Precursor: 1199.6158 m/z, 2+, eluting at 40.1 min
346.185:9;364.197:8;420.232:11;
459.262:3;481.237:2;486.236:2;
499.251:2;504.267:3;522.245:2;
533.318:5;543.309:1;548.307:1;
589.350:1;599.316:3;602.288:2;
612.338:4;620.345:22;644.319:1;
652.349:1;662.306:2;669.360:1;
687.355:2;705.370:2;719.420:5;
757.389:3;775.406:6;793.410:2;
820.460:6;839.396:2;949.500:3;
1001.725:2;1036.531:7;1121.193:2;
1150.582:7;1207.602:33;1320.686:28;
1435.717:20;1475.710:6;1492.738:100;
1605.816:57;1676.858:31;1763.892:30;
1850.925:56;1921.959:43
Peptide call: LYSIASSALGDLGNSETVSLC(pam)VK
Confidence in the match: fair
Neutral mass: 2397.217 Da
Peak labels: 1492.738 -> y14, 1605.816 -> y15, 1850.925 -> y18, 1921.959 -> y19, 1207.602 -> y11, 1676.858 -> y16, 1763.892 -> y17, 1320.686 -> y12, 620.345 -> y5, 1435.717 -> y13, 420.232 -> y3, 1150.582 -> y10, 1036.531 -> y9, 820.460 -> y7, 1475.710 -> y14-NH3, 775.406 -> b8-H2O, 719.420 -> y6, 533.318 -> y4, 459.262 -> b4-H2O, 949.500 -> y8, 793.410 -> b8, 548.307 -> b5

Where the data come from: The biological material was derived from Arabidopsis thaliana. Experimental condition: strain: Col-0; time: 2.5 weeks growth; medium: soil, 16 hour photoperiod. The peptides come from proteins digested with trypsin. Spectra were acquired on Q Exactive.